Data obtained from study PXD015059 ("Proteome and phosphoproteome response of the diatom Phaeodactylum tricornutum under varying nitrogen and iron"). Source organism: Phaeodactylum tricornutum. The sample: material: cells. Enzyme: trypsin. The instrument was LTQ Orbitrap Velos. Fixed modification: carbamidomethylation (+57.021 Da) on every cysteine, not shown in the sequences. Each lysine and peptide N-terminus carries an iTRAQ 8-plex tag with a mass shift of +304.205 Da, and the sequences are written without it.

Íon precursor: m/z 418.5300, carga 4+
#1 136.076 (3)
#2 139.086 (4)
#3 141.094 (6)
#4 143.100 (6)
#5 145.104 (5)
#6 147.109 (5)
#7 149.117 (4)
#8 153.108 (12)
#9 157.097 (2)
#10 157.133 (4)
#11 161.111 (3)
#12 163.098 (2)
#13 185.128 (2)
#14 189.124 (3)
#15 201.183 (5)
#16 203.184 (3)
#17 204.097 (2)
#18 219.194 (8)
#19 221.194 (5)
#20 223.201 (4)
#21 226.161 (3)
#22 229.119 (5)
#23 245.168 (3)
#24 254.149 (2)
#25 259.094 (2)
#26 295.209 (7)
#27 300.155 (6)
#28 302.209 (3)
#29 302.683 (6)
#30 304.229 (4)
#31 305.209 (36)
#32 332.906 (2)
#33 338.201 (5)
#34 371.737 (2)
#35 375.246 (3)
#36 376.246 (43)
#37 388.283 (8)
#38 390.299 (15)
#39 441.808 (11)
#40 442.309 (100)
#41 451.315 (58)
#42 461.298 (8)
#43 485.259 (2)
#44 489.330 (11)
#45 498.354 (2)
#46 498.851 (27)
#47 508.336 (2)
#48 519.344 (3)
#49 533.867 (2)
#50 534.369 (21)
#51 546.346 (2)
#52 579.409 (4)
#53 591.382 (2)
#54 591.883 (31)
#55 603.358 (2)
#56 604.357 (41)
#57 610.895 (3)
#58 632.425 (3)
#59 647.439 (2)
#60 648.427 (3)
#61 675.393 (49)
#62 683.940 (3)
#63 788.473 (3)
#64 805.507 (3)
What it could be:
  ALDALKK [0.99]
PTMs: only the fixed ones
Molecular formula: C55[13C]21H135N18[15N]3O19
Calculated monoisotopic mass: 1670.0859 Da
Intensity explained: 71%
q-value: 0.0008
Protein: Uncharacterized protein (PTTT1_LOCUS17549, A0A8J9X3T6)
Position in protein: 213-219
Protein's organism: Phaeodactylum tricornutum
Observed mass: 1670.091 Da
Interpreted peaks: int(AL-CO) (157.133), int(AL) (185.128), y1^2+ (226.161), int(LD) (229.119), y2^3+ (295.209), int(LDA) (300.155), cleaved tag (305.209), y3^3+ (332.906), b1 (376.246), y2^2+ (442.309), y1 (451.315), b2 (489.330), y3^2+ (498.851), y4^2+ (534.369), y5^2+ (591.883), b3 (604.357), b6^2+ (610.895), y6^2+ (648.427), b4 (675.393), b5 (788.473)